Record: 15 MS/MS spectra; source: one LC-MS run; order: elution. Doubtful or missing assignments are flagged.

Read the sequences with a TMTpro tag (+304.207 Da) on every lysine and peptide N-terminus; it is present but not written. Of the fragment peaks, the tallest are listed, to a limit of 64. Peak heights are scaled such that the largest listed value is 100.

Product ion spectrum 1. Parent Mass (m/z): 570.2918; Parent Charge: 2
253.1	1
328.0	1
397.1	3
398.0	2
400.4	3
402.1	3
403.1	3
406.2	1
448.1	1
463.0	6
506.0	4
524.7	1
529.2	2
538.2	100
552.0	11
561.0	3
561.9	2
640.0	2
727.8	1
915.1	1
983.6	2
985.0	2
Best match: TM[+15.9949]SPNNR
Probability: 0.40
Ion assignments: 403.1 (y3)

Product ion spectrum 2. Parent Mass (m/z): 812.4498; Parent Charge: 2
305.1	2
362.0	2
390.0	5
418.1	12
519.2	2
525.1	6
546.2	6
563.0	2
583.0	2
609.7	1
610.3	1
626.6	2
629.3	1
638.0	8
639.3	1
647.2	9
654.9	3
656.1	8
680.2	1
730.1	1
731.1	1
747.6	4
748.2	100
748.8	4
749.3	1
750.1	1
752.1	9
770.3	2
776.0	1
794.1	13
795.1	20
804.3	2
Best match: no confident match

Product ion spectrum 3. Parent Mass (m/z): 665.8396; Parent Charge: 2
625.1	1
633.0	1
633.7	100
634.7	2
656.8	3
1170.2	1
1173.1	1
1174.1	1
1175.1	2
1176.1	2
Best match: QLENM[+15.9949]YGR
Probability: 0.60
Ion assignments: 656.8 (precursor-H2O²⁺)

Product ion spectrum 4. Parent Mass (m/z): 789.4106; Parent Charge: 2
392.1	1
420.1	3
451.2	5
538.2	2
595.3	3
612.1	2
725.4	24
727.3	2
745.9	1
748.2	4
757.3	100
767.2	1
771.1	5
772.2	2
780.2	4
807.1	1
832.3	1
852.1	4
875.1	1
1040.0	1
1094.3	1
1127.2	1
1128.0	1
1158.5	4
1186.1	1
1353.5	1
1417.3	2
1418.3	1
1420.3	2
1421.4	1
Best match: DGM[+15.9949]LDQM[+15.9949]K
Probability: 0.30
Ion assignments: 392.1 (a1); 420.1 (b1); 451.2 (y1); 780.2 (precursor-H2O²⁺); 852.1 (b5); 1158.5 (y7)

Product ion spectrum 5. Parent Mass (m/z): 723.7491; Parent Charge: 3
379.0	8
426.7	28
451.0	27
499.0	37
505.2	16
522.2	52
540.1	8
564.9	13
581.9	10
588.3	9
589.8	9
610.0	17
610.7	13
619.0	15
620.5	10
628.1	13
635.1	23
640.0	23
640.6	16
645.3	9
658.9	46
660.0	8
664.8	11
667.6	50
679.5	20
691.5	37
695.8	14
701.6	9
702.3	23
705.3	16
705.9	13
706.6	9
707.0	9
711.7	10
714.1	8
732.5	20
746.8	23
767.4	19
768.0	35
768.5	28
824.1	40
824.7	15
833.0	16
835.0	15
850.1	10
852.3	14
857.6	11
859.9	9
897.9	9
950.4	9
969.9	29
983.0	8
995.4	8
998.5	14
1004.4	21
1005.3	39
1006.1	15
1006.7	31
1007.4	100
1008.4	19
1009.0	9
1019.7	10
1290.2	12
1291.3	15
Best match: KDTEHDEALAK
Probability: 0.75
Ion assignments: 426.7 (b2²⁺); 451.0 (y1); 505.2 (y2-NH3); 522.2 (y2); 610.0 (b5²⁺); 635.1 (y3); 658.9 (y9²⁺ or b6-H2O²⁺); 667.6 (b6²⁺); 732.5 (b7²⁺); 768.0 (b8²⁺); 824.1 (b9²⁺); 852.3 (b2); 859.9 (b10²⁺); 950.4 (y6)

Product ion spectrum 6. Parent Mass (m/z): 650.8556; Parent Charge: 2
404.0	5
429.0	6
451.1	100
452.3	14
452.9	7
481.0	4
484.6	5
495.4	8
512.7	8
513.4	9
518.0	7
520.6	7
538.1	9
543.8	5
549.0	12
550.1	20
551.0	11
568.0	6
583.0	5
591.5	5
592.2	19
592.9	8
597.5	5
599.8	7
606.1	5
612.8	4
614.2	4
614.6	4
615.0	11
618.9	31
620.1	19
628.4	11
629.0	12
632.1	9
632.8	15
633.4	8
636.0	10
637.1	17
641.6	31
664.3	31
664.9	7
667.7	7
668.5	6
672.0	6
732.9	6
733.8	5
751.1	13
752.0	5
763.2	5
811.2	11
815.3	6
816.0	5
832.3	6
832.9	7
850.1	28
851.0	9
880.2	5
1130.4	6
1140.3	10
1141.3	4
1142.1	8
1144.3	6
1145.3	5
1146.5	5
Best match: no reliable match

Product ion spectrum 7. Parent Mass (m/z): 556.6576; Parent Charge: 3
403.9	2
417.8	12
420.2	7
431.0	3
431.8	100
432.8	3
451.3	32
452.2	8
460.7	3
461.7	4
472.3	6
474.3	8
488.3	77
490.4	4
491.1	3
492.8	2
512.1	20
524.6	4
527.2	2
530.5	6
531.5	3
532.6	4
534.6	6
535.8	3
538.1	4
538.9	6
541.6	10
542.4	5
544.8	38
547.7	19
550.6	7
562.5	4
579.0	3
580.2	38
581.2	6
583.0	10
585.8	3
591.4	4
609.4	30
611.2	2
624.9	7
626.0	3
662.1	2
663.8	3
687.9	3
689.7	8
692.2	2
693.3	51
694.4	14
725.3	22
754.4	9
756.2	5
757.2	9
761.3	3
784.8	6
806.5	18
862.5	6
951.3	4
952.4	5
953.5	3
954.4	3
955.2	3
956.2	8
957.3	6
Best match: unidentified

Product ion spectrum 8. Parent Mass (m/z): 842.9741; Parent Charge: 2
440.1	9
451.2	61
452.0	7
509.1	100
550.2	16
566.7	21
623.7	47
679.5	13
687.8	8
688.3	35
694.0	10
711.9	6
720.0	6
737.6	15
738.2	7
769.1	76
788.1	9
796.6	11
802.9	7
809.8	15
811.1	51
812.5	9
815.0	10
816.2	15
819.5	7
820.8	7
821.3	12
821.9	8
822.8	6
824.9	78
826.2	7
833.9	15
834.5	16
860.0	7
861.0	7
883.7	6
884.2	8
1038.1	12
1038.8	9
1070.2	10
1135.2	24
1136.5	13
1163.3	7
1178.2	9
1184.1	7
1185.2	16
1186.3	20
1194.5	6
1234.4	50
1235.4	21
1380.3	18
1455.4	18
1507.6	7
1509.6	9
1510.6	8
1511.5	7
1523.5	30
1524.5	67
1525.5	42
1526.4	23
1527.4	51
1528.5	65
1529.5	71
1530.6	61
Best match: no reliable match

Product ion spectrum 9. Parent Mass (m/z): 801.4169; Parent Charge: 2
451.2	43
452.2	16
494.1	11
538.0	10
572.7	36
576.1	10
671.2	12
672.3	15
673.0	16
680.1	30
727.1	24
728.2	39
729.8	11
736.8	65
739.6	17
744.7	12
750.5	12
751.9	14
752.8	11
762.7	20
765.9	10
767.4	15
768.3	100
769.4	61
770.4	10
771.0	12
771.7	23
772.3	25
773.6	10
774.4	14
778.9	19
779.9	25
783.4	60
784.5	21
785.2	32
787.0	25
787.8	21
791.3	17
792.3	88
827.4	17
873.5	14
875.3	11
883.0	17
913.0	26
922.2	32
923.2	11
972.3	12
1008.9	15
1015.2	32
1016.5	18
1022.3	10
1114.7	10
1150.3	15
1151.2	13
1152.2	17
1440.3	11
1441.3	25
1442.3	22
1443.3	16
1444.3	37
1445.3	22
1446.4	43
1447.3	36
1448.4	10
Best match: none found

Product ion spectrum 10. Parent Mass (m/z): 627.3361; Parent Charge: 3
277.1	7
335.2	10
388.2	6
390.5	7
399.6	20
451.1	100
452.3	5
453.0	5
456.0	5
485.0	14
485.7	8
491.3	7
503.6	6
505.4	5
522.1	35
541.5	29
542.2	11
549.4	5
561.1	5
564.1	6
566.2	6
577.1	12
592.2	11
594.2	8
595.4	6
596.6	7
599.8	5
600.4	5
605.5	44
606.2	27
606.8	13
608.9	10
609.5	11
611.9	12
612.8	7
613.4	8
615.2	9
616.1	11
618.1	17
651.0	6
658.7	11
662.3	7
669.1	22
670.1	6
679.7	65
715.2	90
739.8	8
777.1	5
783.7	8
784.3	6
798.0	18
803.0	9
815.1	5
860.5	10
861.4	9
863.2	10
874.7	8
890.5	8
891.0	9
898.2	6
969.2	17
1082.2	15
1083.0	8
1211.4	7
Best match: unassigned

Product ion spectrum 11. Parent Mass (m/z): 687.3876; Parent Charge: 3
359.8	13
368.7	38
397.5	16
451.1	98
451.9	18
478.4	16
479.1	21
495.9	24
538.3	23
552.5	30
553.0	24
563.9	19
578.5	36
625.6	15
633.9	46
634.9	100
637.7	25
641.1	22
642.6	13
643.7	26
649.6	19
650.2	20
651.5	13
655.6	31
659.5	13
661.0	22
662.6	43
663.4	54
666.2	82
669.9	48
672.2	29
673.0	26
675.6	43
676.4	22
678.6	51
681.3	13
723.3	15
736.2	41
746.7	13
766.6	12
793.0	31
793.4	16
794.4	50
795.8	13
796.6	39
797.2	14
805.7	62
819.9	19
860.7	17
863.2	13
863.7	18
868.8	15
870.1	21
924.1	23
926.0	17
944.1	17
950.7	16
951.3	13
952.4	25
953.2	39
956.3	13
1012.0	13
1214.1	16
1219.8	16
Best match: SVGISADGLYGPTSK
Probability: 0.90
Precursor error: -1.8 ppm
Ion assignments: 368.7 (y4²⁺); 451.1 (y1); 538.3 (y2); 552.5 (b9²⁺); 563.9 (y8²⁺); 662.6 (b11²⁺); 681.3 (precursor-H2O³⁺); 736.2 (y4); 793.0 (y5); 805.7 (b14²⁺); 956.3 (y6)

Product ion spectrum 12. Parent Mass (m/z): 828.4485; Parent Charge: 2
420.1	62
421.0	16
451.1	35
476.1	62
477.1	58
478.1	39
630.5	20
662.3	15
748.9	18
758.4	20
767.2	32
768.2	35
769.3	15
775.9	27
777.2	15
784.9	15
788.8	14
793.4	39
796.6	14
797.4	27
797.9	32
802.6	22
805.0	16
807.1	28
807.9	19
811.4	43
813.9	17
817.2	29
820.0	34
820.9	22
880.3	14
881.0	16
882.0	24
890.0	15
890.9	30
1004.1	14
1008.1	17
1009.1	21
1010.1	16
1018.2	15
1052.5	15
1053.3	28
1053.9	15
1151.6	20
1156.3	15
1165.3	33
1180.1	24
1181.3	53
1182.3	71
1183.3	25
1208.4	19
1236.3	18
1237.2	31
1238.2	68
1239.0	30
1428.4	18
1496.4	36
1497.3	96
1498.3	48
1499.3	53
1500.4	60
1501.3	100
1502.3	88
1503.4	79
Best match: none found

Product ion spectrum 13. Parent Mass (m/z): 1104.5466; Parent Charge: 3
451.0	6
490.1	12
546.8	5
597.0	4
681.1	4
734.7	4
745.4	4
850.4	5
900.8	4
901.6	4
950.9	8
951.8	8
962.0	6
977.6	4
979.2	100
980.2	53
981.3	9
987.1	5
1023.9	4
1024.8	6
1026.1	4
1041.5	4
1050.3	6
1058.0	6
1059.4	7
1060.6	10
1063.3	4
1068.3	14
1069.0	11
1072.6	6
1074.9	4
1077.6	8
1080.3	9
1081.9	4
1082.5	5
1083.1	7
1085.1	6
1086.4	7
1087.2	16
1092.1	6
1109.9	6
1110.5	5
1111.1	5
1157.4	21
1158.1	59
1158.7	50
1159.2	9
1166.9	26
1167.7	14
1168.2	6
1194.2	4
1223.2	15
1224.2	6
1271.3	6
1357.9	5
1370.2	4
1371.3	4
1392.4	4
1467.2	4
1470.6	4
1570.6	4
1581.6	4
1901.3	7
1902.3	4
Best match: no peptide assigned

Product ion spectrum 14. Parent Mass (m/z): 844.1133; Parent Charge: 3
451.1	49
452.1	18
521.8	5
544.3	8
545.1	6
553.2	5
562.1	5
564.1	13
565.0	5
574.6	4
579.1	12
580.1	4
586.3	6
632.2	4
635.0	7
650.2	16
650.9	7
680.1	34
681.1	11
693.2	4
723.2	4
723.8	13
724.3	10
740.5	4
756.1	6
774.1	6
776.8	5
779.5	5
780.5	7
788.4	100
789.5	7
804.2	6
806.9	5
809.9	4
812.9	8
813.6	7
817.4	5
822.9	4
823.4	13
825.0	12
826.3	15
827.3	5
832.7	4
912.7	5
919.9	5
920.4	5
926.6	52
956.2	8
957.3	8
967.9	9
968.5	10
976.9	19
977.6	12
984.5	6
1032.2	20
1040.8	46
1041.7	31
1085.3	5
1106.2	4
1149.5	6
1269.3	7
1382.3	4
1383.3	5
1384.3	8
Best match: M[+15.9949]PDQLTVYNPATGEEIK
Probability: 0.70
Ion assignments: 451.1 (y1); 564.1 (y2); 565.0 (y2 13C); 574.6 (y8²⁺); 693.2 (y3); 740.5 (b10²⁺); 813.6 (y12²⁺); 826.3 (b12²⁺); 1040.8 (b16²⁺)

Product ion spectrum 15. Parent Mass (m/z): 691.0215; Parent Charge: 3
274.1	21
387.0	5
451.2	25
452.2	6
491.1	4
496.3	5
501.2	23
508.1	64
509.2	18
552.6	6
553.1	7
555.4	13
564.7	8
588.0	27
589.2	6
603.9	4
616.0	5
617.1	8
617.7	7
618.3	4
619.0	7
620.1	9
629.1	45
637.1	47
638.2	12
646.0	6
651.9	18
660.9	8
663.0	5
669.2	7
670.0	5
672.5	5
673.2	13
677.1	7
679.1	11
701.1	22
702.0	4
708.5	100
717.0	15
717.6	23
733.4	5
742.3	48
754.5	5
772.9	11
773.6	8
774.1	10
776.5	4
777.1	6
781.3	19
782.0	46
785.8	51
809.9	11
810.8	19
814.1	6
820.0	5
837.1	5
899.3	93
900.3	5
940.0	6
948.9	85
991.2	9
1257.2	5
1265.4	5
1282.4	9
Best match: YEDGETEELISNLVR
Probability: 0.90
Precursor error: -0.7 ppm
Ion assignments: 274.1 (y2); 387.0 (y3); 501.2 (y4); 564.7 (b7²⁺); 588.0 (y5); 589.2 (y5 13C); 620.1 (b8-H2O²⁺); 629.1 (b8²⁺); 651.9 (y11²⁺); 701.1 (y6); 702.0 (y6 13C); 733.4 (b10-H2O²⁺); 742.3 (b10²⁺); 785.8 (b11²⁺); 899.3 (b13²⁺); 948.9 (b14²⁺)

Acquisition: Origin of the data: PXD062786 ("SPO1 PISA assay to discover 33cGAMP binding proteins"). Source species: Bacillus phage SPO1. The study asks which proteins in Bacillus phage SPO1-infected cell lysate bind the bacterial immune signal 3′3′-cGAMP, as part of discovering the anti-CBASS protein Acb4. Lysates were incubated with buffer, 3′3′-cGAMP or 3′3′-cGG, heated across a temperature gradient, and the soluble proteins were compared by TMT-multiplexed proteome integral solubility alteration (PISA) proteomics. Infected lysate plus ligand (200 µM) heated 48–58 °C; soluble fraction reduced, alkylated, precipitated, trypsin/LysC digested, TMTpro 16-plex labelled, pooled, high-pH fractionated (6); Orbitrap Eclipse with FAIMS, 180-min nanoLC, SPS-MS3 quantification. The sample: material: phage-infected cell lysate; extract: soluble protein after heat treatment (PISA); multiplexed conditions: buffer control, 3′3′-cGAMP 200 µM, 3′3′-cGG 200 µM; heat gradient 48–58 °C. The digestion used trypsin. Fragmentation: CID; instrument: Orbitrap Eclipse. Expect fragment mass errors of up to 0.5 m/z.